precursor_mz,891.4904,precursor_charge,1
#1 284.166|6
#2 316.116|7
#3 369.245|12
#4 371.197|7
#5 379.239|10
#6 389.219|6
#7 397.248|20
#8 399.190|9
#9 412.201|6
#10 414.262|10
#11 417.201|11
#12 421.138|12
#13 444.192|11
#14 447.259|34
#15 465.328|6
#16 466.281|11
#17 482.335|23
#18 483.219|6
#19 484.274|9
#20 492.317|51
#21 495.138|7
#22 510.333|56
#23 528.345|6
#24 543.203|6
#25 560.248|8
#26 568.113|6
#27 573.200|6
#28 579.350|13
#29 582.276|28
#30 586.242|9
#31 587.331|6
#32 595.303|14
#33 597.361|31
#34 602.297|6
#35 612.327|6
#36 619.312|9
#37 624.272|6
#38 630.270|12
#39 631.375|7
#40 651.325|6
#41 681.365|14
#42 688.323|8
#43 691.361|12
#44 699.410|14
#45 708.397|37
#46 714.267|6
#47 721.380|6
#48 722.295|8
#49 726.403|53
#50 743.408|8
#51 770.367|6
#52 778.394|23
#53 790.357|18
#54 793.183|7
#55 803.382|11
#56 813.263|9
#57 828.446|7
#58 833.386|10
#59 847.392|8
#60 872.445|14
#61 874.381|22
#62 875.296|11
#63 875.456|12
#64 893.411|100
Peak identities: y5 at 582.276, y6 at 681.365, y7 at 778.394, b4 at 397.248, b5 at 510.333, b6 at 597.361, b7 at 726.403, b4-H2O at 379.239, b5-H2O at 492.317, b6-H2O at 579.350, b7-H2O at 708.397, a4 at 369.245, a5 at 482.335, internal PVS at 284.166, internal SLSE at 417.201, internal PVSLS at 484.274
Putative peptide: LPVSLSEF - 99%
Modified residues: none; Molecular formula: C42H66N8O13; Mass error: +9.2 ppm; Intensity explained: 42%; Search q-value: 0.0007; From protein: GATOR1 complex protein NPRL3 (NPRL3, Q12980); Residues: 370-377; Organism: Homo sapiens; Measured neutral mass: 890.483 Da; Residues the ladder does not order: none

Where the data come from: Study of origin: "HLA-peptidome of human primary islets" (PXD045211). The analysed material came from Homo sapiens. The analysis was done without digesting the sample with a protease. The experiment used timsTOF SCP as its mass spectrometer.